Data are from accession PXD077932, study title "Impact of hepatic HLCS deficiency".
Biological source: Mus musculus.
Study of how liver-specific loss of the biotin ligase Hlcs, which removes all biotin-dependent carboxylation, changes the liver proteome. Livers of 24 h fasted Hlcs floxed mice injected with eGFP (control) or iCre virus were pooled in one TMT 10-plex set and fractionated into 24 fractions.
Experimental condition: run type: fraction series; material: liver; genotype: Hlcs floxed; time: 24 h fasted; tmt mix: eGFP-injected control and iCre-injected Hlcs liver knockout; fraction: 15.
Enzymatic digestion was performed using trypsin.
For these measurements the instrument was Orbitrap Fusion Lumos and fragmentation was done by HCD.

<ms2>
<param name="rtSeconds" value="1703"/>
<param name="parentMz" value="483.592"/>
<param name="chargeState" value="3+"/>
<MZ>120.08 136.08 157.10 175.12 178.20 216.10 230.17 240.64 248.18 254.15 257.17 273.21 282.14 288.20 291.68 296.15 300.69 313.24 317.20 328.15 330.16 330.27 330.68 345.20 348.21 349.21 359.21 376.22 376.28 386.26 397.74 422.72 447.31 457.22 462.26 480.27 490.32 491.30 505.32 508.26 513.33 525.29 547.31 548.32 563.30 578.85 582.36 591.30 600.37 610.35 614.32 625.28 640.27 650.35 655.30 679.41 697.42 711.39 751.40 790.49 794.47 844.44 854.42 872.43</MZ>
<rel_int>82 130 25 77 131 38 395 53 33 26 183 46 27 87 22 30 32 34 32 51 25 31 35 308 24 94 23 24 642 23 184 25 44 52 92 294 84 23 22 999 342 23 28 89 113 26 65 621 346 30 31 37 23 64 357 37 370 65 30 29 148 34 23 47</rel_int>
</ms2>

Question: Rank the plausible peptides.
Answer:
1. [+229.1629]-DYM[+15.9949]PPSHK[+229.1629], probability 99%

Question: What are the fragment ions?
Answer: 508.26 b2 | 376.28 y1 | 591.30 b3-64 | 230.17 cleaved tag | 697.42 y4 | 655.30 b3 | 600.37 y3 | 513.33 y2 | 345.20 b1 | 480.27 a2 | 397.74 y5(2+) | 257.17 y2(2+) | 794.47 y5 | 136.08 immonium Y | 349.21 y4(2+) | 462.26 prec-64(3+) | 582.36 y3-18 | 872.43 b6-64 | 679.41 y4-18 | 300.69 y3(2+) | 317.20 a1 | 282.14 internal-PPS | 291.68 y3-18(2+)